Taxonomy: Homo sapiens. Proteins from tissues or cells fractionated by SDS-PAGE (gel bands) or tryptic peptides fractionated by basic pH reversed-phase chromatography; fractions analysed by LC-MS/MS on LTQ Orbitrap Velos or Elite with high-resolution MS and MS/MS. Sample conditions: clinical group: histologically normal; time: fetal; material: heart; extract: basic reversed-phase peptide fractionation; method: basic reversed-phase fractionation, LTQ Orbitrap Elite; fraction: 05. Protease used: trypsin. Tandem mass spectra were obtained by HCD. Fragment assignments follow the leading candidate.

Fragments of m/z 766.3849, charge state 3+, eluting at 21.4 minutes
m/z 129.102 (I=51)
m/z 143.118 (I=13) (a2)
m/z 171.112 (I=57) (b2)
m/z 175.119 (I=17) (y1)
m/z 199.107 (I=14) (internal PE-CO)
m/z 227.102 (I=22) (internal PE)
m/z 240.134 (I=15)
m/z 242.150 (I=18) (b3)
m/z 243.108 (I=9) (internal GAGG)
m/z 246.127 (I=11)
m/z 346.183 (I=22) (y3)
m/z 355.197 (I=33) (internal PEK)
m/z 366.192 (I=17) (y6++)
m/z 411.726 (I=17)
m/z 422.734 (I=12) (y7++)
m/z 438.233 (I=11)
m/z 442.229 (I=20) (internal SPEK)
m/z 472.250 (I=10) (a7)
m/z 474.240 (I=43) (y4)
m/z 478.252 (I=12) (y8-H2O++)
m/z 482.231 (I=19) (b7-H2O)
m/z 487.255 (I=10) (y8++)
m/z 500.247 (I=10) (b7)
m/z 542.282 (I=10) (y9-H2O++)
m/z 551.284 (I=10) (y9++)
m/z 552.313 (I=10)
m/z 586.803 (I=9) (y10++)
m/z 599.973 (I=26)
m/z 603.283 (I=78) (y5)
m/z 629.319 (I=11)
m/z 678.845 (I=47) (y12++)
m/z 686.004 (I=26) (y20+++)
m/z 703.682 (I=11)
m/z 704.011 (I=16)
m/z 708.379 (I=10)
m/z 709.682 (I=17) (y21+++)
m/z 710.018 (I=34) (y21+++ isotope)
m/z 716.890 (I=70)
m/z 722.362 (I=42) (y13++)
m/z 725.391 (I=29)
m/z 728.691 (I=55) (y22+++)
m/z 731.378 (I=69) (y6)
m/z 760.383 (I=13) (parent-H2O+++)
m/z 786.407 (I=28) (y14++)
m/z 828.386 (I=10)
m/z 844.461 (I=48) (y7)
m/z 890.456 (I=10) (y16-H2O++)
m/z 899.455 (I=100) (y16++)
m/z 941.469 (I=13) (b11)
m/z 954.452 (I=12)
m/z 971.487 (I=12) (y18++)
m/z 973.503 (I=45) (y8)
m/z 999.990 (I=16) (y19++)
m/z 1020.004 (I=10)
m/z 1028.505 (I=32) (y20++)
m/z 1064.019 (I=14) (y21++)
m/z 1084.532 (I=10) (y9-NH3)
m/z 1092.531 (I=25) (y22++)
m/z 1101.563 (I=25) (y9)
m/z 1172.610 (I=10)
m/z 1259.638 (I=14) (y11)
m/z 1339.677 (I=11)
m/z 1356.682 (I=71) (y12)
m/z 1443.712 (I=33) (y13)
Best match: LGAGGGSPEKSPSAQELKEQGNR (confident, 99%)
Modified residues: none
Chemical formula: C94H157N31O36
Theoretical neutral mass: 2296.1408 Da
Error: -3.4 ppm
Protein: E3 ubiquitin-protein ligase CHIP (STUB1, Q9UNE7)
Precursor neutral mass: 2296.133 Da
Order taken from the database: G6-S7, P8-E9, G21-N22